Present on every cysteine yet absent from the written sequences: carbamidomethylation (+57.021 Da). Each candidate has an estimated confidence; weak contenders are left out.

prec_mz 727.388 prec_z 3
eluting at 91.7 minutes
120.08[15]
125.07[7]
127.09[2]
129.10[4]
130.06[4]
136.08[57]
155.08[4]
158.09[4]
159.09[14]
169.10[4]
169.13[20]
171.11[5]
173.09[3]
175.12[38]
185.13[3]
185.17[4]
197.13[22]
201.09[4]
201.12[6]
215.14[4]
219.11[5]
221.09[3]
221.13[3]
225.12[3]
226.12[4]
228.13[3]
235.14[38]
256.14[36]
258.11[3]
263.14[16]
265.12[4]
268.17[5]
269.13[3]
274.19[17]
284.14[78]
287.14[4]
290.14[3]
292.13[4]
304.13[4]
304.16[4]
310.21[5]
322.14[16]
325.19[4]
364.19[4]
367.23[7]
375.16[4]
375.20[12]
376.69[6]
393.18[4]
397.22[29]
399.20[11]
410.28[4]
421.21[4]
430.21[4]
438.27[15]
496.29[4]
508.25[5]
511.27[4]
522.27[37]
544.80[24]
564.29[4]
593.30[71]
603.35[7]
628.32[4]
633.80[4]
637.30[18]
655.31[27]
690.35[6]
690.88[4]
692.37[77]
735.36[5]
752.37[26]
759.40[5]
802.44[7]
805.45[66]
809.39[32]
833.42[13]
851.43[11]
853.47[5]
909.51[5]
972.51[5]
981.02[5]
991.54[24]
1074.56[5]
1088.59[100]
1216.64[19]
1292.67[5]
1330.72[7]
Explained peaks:
175.12,y1
304.16,y2
375.20,y3
522.27,y4
593.30,y5
692.37,y6
805.45,y7
991.54,y8
1088.59,y9
544.80,y9(2+)
1216.64,y11
263.14,b2
364.19,b3
421.21,b4
655.31,b6
752.37,b7
851.43,b8
158.09,y1-NH3
287.14,y2-NH3
637.30,b6-H2O
833.42,b8-H2O
1074.56,b11-H2O
235.14,a2
169.10,internal AP
169.13,internal PV-CO
171.11,internal IG
173.09,internal AE-CO
197.13,internal PV
201.09,internal AE
219.11,internal AF
221.09,internal GY
226.12,internal GAP
256.14,internal PW-CO
265.12,internal YT
268.17,internal APV
284.14,internal PW
292.13,internal GYA
304.13,internal YTG-H2O
310.21,internal PVI
322.14,internal YTG
367.23,internal PVIG
393.18,internal TGYA
397.22,internal PWL
438.27,internal PVIGA
496.29,internal PWLV
120.08,imm F
136.08,imm Y
159.09,imm W
Rank 1: VYTGYAPVIGAPWLVAFAER (high, 99%)
Calculated mass: 2179.1466 Da
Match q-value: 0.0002
Protein match: Phthioceranic/hydroxyphthioceranic acid synthase (pks2, P9WQE9)
Location: 1993-2012
Measured neutral mass: 2179.142 Da

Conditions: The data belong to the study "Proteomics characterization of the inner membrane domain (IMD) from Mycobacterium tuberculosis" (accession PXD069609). Organism: Mycobacterium tuberculosis TBR27. The sample: material: inner membrane domain fraction; medium: Middlebrook 7H9 with OADC. The digesting enzyme was trypsin. The instrument used was Q Exactive.